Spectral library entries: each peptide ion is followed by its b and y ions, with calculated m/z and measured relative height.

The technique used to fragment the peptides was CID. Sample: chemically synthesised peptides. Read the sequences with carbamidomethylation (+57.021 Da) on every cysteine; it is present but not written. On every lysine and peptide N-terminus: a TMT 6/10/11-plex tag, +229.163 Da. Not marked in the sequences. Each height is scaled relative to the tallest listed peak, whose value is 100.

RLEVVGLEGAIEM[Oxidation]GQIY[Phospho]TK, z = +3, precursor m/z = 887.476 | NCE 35
833.437  100 y4;
720.353  56 y3;
914.495  51 b15++;
748.438  49 b12++;
627.374  41 b10++;
826.535  41 b5;
821.955  37 b13++;
376.276  34 y1;
971.037  34 b16++;
683.916  32 b11++;
1018.517  31 y6;
591.856  25 b9++;
563.345  23 b8++;
477.323  21 y2;
1125.683  20 b8;
832.894  19 y12++;
1092.552  19 b17++;
1253.741  19 b10;
850.466  18 b14++;
628.398  16 b3;
1165.553  15 y7;
996.640  14 b7;
727.466  13 b4;
1366.826  12 b11;
413.771  11 b5++;
498.824  11 b7++;
647.801  11 y8++;
768.373  11 y11++;
442.282  10 b6++;
739.862  10 y10++;
967.481  10 y15++;
961.496  9 y5;
1495.868  8 b12;
583.280  7 y7++;
704.343  7 y9++;
917.947  7 y14++;
1017.015  7 y16++;
1138.078  7 y18++;
1143.076  7 b18++;
386.271  6 b1;
499.355  6 b2;
1182.704  6 b9;
1535.738  6 y11;
417.222  5 y4++;
1294.595  5 y8;
1407.679  5 y9;
1081.536  4 y17++;
360.680  3 y3++;
364.237  3 b4++;
1642.904  3 b13;
1699.925  3 b14;
314.703  2 b3++;
481.251  2 y5++

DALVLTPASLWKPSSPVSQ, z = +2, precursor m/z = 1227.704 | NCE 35
1612.890  100 y13;
1210.724  90 b10;
842.518  85 b6;
628.387  75 b4;
741.471  70 b5;
529.318  55 b3;
877.534  55 b12++;
1754.062  40 b12;
701.346  35 y7;
1058.604  30 y8;
1154.669  30 b18++;
1713.937  30 y14;
1244.684  25 y9;
416.234  20 b2;
1013.093  20 b15++;
1111.153  20 b17++;
914.014  15 y15++;
1010.608  15 b8;
1444.800  15 y11;
1827.021  15 y15;
969.577  10 b14++;
1097.640  10 b9;
1357.768  10 y10;
1396.804  10 b11;
1926.090  10 y16;
345.197  5 b1

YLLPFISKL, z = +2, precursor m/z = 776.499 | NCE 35
933.597  100 y6;
619.402  67 b3;
506.318  45 b2;
710.952  31 b8++;
1046.681  22 y7;
393.234  19 b1;
576.392  13 y3;
1159.765  13 y8;
689.476  6 y4;
976.607  5 b6;
489.360  4 y2;
863.523  4 b5;
836.544  3 y5;
716.454  2 b4;
1063.639  2 b7

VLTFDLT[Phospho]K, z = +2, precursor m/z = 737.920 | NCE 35
376.276  100 y1;
805.466  70 b5;
670.374  27 y3;
543.370  25 b3;
442.323  13 b2;
573.804  13 y7++;
932.469  13 y5;
329.239  10 b1;
918.550  9 b6;
1146.601  9 y7;
466.738  6 y5++;
785.401  6 y4;
1099.564  6 b7;
1033.517  5 y6;
557.290  3 y2;
393.204  1 y4++